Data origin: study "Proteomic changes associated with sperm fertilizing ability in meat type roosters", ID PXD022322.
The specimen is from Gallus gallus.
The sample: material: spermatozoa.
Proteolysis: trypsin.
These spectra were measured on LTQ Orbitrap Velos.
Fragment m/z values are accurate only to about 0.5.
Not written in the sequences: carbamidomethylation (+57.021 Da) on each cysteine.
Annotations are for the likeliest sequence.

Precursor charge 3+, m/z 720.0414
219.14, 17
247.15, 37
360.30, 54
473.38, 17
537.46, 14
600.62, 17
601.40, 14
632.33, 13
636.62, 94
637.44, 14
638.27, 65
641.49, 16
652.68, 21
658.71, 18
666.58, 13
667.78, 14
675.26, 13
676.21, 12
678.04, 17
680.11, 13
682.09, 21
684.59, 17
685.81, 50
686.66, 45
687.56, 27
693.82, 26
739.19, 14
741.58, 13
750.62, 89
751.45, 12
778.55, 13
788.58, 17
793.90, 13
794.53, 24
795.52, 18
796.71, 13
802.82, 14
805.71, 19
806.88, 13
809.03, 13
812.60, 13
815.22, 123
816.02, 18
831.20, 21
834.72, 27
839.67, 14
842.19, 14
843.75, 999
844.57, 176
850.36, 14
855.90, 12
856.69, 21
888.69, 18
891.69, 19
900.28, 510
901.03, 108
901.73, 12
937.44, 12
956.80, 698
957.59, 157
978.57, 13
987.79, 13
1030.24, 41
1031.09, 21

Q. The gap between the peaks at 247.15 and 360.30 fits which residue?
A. For a gap of 113.15, the match is leucine or isoleucine (L/I), with residue mass 113.08.

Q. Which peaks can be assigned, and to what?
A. 794.53 y7, 636.62 y11++, 685.81 y12++, 750.62 y13++, 815.22 y14++, 843.75 y15++, 900.28 y16++, 956.80 y17++, 638.27 y17+++, 1030.24 y18++, 247.15 b2, 360.30 b3

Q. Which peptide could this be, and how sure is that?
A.
1) VFLLGEEVAQYDGAYKISR (high)